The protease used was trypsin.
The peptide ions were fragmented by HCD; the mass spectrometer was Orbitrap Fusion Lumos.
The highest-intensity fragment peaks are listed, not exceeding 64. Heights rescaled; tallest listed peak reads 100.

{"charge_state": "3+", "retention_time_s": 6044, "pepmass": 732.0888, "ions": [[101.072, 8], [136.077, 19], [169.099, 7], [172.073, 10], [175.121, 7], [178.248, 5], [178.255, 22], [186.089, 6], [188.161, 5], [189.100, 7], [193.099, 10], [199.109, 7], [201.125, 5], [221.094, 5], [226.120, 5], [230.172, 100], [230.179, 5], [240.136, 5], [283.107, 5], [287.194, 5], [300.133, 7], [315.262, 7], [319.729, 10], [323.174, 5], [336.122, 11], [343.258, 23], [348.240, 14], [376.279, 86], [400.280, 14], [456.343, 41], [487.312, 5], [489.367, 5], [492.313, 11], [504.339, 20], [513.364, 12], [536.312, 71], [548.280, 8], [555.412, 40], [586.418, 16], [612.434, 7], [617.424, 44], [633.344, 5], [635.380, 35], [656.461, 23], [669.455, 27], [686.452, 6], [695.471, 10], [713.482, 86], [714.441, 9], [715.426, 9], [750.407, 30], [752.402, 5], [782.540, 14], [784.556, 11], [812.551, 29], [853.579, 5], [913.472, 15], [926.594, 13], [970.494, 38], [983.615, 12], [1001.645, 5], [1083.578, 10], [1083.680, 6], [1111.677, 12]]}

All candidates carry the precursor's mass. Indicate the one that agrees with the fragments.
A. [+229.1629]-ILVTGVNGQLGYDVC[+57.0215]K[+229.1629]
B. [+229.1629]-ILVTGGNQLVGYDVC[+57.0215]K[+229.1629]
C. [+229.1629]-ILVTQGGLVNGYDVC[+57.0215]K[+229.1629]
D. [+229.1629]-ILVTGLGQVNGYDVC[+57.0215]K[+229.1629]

Result: A, [+229.1629]-ILVTGVNGQLGYDVC[+57.0215]K[+229.1629].

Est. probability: 99%
Fragment matches: 101.072 = imm. Q, 136.077 = imm. Y, 172.073 = int(NG), 186.089 = int(GQ), 193.099 = int(GY-CO), 201.125 = int(VT), 221.094 = int(GY), 230.172 = whole tag, 300.133 = int(NGQ), 315.262 = a1+, 336.122 = int(GYD), 343.258 = b1+, 376.279 = y1+, 456.343 = b2+, 536.312 = y2+, 555.412 = b3+, 635.380 = y3+, 656.461 = b4+, 695.471 = b5-H2O+, 713.482 = b5+, 750.407 = y4+, 784.556 = a6+, 812.551 = b6+, 913.472 = y5+, 926.594 = b7+, 970.494 = y6+, 983.615 = b8+, 1083.578 = y7+, 1083.680 = a9+, 1111.677 = b9+